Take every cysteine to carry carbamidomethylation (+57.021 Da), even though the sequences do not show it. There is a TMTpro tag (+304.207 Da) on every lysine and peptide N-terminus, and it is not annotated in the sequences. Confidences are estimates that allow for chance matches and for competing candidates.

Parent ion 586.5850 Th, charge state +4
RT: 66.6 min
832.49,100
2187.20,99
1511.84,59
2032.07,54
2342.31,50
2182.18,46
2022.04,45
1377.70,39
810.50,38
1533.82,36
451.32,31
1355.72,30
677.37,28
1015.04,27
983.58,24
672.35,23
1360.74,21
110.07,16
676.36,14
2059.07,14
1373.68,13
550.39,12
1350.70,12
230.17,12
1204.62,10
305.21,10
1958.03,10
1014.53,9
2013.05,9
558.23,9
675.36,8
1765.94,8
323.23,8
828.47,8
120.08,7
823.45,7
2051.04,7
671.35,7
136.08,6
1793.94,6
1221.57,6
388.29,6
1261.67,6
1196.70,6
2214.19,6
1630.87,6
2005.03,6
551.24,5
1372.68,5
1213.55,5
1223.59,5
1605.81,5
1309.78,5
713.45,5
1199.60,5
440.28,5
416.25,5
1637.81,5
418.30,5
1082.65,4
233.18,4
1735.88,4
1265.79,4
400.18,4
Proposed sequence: KMDVGGLSDPYVK with a sodium ion in place of a proton (+21.982 Da); the site is not settled
Certainty: 90%
Next best: none in contention
What each peak is: 451.32 y1, 550.39 y2, 713.45 y3, 810.50 y4, 1261.67 y9, 1360.74 y10, 983.58 b3, 1082.65 b4, 1196.70 b6, 1309.78 b7, 1533.82 b9, 1630.87 b10, 1793.94 b11, 1765.94 a11, 136.08 Y immonium, 305.21 cleaved tag

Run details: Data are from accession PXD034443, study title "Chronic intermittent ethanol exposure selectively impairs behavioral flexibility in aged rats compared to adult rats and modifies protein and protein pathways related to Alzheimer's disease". Organism: Rattus norvegicus. Sample details: material: hippocampus; time: young adult (8 weeks old at start); tmt mix: ethanol gavage and water gavage rats; fraction: 10. Protease: trypsin. Recorded on Q Exactive HF.